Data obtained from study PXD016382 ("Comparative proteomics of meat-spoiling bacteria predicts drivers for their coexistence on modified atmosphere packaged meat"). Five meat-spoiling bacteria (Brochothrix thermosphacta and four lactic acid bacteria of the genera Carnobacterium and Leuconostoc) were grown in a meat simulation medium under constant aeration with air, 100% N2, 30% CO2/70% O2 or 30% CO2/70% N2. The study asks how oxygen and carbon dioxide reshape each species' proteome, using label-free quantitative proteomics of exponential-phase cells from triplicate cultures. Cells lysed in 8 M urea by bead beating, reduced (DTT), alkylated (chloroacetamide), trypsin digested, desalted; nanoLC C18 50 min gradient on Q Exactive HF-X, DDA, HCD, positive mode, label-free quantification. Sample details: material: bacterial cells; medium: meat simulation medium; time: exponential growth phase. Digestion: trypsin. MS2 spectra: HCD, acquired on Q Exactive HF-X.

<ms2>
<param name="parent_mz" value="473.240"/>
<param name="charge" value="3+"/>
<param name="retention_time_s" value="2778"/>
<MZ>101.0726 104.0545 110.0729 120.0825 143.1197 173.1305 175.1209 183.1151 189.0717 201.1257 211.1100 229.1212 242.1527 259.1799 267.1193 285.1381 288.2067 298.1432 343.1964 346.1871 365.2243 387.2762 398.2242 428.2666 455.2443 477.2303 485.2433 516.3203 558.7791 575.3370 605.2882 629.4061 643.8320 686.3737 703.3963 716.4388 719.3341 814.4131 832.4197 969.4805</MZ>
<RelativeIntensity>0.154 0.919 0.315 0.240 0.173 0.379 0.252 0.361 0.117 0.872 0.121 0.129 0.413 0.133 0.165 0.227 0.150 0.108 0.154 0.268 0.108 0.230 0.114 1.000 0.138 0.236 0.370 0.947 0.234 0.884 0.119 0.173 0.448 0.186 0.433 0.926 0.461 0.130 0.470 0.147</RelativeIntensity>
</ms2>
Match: MGIFHLNQMGNR
Assignment confidence: high
Modifications: none; Calculated mass: 1416.6755 Da; Share of listed intensity explained: 37%; Bonds covered: 10 of 11; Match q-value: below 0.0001; Protein: Glycoside hydrolase family 65 protein (KII88_08555, A0AB35G164); Taxon: Leuconostoc gelidum; Precursor neutral mass: 1416.698 Da; Residues whose order the peaks leave open: G10-N11
Annotation: 175.1209 -> y1, 346.1871 -> y3, 477.2303 -> y4, 605.2882 -> y5, 719.3341 -> y6, 832.4197 -> y7, 969.4805 -> y8, 485.2433 -> y8++, 558.7791 -> y9++, 643.8320 -> y11++, 189.0717 -> b2, 398.2242 -> internal IFH, 455.2443 -> internal GIFH, 101.0726 -> imm(Q), 104.0545 -> imm(M), 110.0729 -> imm(H), 120.0825 -> imm(F)